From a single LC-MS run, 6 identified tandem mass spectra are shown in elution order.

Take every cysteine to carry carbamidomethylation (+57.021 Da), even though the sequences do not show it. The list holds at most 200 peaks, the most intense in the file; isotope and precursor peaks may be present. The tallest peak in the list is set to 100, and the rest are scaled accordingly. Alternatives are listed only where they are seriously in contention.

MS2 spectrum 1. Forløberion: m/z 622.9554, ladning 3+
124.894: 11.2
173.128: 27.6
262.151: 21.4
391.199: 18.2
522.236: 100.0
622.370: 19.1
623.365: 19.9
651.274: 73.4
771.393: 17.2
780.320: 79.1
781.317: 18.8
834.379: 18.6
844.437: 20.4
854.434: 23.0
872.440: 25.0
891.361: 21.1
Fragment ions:
mz,ion
262.151,y2 +SR
391.199,y3 +E
522.236,y4 +M
651.274,y5 +E
780.320,y6 +E
771.393,b7
872.440,b8 +T
891.361,y7-NH3
854.434,b8-H2O
173.128,a2
781.317,y6 iso1
Assignment: SLLRDEGTSQEEMESR
Chance of being right: 0.90
Competing matches: -
Chemical formula: C73H123N23O32S
Calculated monoisotopic mass: 1865.8425 Da
From protein: Sestrin-2 (SESN2, P58004)
Order not fixed by the main ion series: S1-G7, S9-Q10, S15-R16

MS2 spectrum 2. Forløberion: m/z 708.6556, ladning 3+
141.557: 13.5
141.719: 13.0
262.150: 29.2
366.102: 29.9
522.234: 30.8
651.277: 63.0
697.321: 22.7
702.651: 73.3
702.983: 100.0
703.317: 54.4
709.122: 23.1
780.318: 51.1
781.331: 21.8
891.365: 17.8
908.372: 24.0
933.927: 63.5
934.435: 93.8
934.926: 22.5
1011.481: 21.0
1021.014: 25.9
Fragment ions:
mz,ion
262.150,y2 +SR
522.234,y4 +ME
651.277,y5 +E
780.318,y6 +E
908.372,y7 +Q
933.927,y16^2
1011.481,b9-NH3
702.651,parent-H2O^3
702.983,parent-H2O^3 iso1
703.317,parent-H2O^3 iso2
934.435,y16^2 iso1
Assignment: QESLLRDEGTSQEEMESR
Chance of being right: 0.90
Competing matches: -
Chemical formula: C83H138N26O37S
Calculated monoisotopic mass: 2122.9437 Da
From protein: Sestrin-2 (SESN2, P58004)
Order not fixed by the main ion series: Q1-E2, S3-S11, M15-E16, S17-R18

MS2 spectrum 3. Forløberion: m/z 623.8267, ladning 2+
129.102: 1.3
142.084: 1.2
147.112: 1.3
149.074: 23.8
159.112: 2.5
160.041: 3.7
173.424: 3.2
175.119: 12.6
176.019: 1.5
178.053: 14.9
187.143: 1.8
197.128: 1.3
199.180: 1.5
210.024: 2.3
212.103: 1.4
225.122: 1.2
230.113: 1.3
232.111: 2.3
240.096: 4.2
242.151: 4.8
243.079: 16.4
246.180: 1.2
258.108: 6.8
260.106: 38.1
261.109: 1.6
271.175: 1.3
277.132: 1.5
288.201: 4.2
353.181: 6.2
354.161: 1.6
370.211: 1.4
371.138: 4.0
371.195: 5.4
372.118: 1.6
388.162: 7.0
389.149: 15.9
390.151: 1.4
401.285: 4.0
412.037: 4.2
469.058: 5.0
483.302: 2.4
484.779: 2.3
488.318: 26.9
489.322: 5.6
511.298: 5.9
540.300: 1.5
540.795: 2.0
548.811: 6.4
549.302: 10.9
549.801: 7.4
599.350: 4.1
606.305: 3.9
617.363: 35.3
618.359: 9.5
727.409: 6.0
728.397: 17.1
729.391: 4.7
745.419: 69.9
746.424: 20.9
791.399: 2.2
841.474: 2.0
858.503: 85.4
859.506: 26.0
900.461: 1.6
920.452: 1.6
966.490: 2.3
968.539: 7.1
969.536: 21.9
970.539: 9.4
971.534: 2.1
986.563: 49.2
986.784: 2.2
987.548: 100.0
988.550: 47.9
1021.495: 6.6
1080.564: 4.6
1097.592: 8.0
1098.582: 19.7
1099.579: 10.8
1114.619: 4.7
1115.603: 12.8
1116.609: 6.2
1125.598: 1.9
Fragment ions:
mz,ion
175.119,y1 +R
288.201,y2 +L
401.285,y3 +L
488.318,y4 +S
617.363,y5 +E
745.419,y6 +Q
858.503,y7 +L
987.548,y8 +Q(deam)
1115.603,y9 +Q
260.106,b2 +MQ
389.149,b3 +Q(deam)
271.175,y2-NH3
599.350,y5-H2O
727.409,y6-H2O
728.397,y6-NH3
841.474,y7-NH3
969.536,y8-H2O
1097.592,y9-H2O
1098.582,y9-NH3
549.302,y9-H2O^2
243.079,b2-NH3
371.138,b3-H2O
372.118,b3-NH3
232.111,a2
230.113,internal QQ(deam)-CO
242.151,internal LQ
258.108,internal QQ(deam)
371.195,internal QQ(deam)L
261.109,b2 iso1
390.151,b3 iso1
489.322,y4 iso1
549.801,y9-H2O^2 iso1
746.424,y6 iso1
859.506,y7 iso1
970.539,y8-H2O iso1
971.534,y8-H2O iso2
988.550,y8 iso1
1099.579,y9-NH3 iso1
1116.609,y9 iso1
Assignment: MQQ(deam)LQESLLR
Chance of being right: 0.99
Competing matches: -
Chemical formula: C52H91N15O18S
Calculated monoisotopic mass: 1245.6387 Da
From protein: Sestrin-2 (SESN2, P58004)
Order not fixed by the main ion series: none

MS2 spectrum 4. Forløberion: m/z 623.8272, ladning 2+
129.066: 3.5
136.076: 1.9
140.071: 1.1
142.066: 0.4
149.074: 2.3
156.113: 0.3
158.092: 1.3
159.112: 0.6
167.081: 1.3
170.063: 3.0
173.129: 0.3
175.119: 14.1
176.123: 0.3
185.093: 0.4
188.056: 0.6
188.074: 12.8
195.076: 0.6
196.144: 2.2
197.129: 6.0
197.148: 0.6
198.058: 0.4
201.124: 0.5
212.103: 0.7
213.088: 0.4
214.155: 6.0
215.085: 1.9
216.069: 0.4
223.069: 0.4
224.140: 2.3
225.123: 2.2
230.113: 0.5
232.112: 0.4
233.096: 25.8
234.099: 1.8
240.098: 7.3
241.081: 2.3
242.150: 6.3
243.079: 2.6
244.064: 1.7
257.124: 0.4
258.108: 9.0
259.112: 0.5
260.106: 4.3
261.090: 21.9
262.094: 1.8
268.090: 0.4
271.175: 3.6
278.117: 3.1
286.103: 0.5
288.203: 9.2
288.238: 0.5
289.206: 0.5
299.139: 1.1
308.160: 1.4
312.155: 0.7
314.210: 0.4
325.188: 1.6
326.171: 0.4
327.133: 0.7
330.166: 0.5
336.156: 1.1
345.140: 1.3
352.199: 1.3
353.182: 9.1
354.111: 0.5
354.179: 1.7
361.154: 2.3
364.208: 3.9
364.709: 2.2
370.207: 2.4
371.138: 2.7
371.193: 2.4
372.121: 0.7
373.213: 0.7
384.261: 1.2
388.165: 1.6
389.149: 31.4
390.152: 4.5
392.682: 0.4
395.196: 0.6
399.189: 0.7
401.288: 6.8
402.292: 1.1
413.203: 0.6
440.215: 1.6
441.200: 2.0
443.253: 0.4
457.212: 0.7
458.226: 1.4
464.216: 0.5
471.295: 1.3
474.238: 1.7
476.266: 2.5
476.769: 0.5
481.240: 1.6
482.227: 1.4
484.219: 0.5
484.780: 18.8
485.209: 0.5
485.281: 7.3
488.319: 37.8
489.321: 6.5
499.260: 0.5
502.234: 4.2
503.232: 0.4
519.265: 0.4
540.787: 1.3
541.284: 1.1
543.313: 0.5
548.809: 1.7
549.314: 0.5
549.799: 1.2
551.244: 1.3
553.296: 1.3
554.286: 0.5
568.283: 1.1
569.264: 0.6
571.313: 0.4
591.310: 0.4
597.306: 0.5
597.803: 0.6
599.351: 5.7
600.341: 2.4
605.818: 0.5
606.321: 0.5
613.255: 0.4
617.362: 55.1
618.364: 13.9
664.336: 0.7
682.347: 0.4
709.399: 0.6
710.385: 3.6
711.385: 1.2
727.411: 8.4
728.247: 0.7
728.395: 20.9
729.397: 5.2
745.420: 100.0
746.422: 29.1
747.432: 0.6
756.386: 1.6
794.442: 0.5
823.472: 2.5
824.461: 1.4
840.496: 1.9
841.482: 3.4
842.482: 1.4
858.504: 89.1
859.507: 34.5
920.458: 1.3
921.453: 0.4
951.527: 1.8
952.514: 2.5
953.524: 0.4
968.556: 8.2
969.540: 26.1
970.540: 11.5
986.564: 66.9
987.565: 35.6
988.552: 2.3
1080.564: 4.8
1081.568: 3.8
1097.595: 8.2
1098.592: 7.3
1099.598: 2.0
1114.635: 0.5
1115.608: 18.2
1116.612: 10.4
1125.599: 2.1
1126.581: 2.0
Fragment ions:
mz,ion
175.119,y1 +R
288.203,y2 +L
401.288,y3 +L
488.319,y4 +S
617.362,y5 +E
745.420,y6 +Q
373.213,y6^2
858.504,y7 +L
986.564,y8 +Q
1115.608,y9 +Q(deam)
261.090,b2 +MQ(deam)
389.149,b3 +Q
502.234,b4 +L
158.092,y1-NH3
271.175,y2-NH3
384.261,y3-NH3
471.295,y4-NH3
599.351,y5-H2O
600.341,y5-NH3
727.411,y6-H2O
728.395,y6-NH3
364.208,y6-H2O^2
840.496,y7-H2O
841.482,y7-NH3
968.556,y8-H2O
969.540,y8-NH3
484.780,y8-H2O^2
1097.595,y9-H2O
243.079,b2-H2O
244.064,b2-NH3
371.138,b3-H2O
372.121,b3-NH3
484.219,b4-H2O
485.209,b4-NH3
233.096,a2
361.154,a3
474.238,a4
173.129,internal SL-CO
201.124,internal SL
214.155,internal QL-CO
230.113,internal Q(deam)Q-CO
242.150,internal QL
258.108,internal Q(deam)Q
312.155,internal ESL-H2O
314.210,internal SLL
327.133,internal QES-H2O
330.166,internal ESL
345.140,internal QES
370.207,internal QLQ
371.193,internal Q(deam)QL
443.253,internal ESLL
458.226,internal LQES
176.123,y1 iso1
234.099,a2 iso1
259.112,internal Q(deam)Q iso1
262.094,b2 iso1
289.206,y2 iso1
364.709,y6-H2O^2 iso1
390.152,b3 iso1
402.292,y3 iso1
485.281,y8-H2O^2 iso1
489.321,y4 iso1
618.364,y5 iso1
729.397,y6-NH3 iso1
746.422,y6 iso1
747.432,y6 iso2
842.482,y7-NH3 iso1
859.507,y7 iso1
970.540,y8-NH3 iso1
987.565,y8 iso1
1098.592,y9-H2O iso1
1099.598,y9-H2O iso2
1116.612,y9 iso1
Assignment: MQ(deam)QLQESLLR
Chance of being right: 0.99
Competing matches: -
Chemical formula: C52H91N15O18S
Calculated monoisotopic mass: 1245.6387 Da
From protein: Sestrin-2 (SESN2, P58004)
Order not fixed by the main ion series: none

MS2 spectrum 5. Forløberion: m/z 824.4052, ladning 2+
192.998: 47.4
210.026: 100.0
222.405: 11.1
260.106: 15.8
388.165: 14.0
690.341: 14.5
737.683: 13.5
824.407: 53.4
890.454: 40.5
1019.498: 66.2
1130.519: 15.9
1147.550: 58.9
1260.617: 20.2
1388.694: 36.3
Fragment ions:
mz,ion
690.341,y6
890.454,y8 +SL
1019.498,y9 +E
1147.550,y10 +Q
1388.694,y12 +QL
260.106,b2 +MQ
388.165,b3 +Q
1130.519,y10-NH3
824.407,parent^2
Assignment: MQQLQESLLRDEGT
Chance of being right: 0.90
Competing matches: -
Chemical formula: C67H114N20O26S
Calculated monoisotopic mass: 1646.7934 Da
From protein: Sestrin-2 (SESN2, P58004)
Order not fixed by the main ion series: M1-Q2, S7-L8, L9-T14

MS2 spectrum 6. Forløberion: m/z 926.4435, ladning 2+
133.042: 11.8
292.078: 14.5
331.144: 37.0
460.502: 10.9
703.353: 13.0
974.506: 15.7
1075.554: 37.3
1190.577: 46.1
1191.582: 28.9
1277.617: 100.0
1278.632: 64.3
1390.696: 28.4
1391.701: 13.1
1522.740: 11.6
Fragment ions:
mz,ion
703.353,y6
974.506,y9 +TAV
1075.554,y10 +T
1190.577,y11 +N(deam)
1277.617,y12 +S
1390.696,y13 +L
331.144,b3 +AVC
292.078,internal CM
133.042,immonium C(cam)
1191.582,y11 iso1
1391.701,y13 iso1
Assignment: AVCMLSN(deam)TTAVAEAWAR
Chance of being right: 0.90
Competing matches: -
Chemical formula: C78H126N22O26S2
Calculated monoisotopic mass: 1850.8655 Da
From protein: Tubulin alpha-1C chain (TUBA1C, Q9BQE3)
Order not fixed by the main ion series: A1-C3, T9-V11, A12-R17

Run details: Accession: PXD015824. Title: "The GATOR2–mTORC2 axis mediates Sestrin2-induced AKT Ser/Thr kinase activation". The sample originates from Homo sapiens. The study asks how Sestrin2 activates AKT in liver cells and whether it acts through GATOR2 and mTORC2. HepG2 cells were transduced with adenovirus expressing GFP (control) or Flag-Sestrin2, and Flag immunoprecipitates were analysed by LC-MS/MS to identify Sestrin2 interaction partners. Conditions of this sample: strain: HepG2; material: cell lysate; extract: anti-Flag pull-down; time: 24 h after adenovirus. Digestion of the proteins employed trypsin. Precursors were fragmented using HCD; instrument: Orbitrap Fusion.